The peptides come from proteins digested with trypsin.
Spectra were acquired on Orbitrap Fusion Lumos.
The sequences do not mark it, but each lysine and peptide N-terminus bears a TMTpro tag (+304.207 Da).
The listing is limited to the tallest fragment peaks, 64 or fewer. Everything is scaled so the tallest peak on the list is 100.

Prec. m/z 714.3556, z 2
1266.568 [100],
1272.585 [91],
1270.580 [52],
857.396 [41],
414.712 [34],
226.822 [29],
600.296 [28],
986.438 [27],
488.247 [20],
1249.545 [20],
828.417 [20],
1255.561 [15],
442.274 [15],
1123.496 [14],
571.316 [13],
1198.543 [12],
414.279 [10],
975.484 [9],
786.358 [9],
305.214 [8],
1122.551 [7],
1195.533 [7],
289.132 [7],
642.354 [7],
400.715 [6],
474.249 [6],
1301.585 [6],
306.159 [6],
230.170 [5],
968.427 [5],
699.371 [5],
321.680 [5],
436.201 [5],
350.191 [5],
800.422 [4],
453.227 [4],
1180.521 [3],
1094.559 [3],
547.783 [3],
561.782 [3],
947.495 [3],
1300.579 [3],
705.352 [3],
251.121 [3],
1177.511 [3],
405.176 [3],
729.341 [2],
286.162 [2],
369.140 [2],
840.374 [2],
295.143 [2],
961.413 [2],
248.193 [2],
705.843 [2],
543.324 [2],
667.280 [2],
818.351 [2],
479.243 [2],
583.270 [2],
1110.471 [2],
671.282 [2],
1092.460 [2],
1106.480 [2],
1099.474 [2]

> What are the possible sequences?
HEAGEFFMR
Estimated confidence: 99%

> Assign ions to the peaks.
289.132 -> y(2)-NH3, 295.143 -> int(FF), 305.214 -> tag ion, 306.159 -> y(2), 350.191 -> b(4)++, 405.176 -> int(AGEF), 414.279 -> a(1), 414.712 -> b(5)++, 436.201 -> y(3)-NH3, 442.274 -> b(1), 453.227 -> y(3), 479.243 -> b(6)-H2O++, 488.247 -> b(6)++, 543.324 -> a(2), 561.782 -> b(7)++, 571.316 -> b(2), 583.270 -> y(4)-NH3, 600.296 -> y(4), 642.354 -> b(3), 699.371 -> b(4), 705.352 -> p-H2O++, 705.843 -> p-NH3++, 729.341 -> y(5), 786.358 -> y(6), 800.422 -> a(5), 828.417 -> b(5), 840.374 -> y(7)-NH3, 857.396 -> y(7), 947.495 -> a(6), 968.427 -> y(8)-H2O, 975.484 -> b(6), 986.438 -> y(8), 1094.559 -> a(7), 1122.551 -> b(7)

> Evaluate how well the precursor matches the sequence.
The m/z should be 714.3567 in theory, so the error is -1.5 ppm.

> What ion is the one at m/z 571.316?
m/z: 571.316 | Ion: b(2) | Description: the first 2 residues (HE), charge 1+

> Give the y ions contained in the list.
y2, y3, y4, y5, y6, y7 and y8.

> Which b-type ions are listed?
b1, b2, b3, b4, b5, b6 and b7.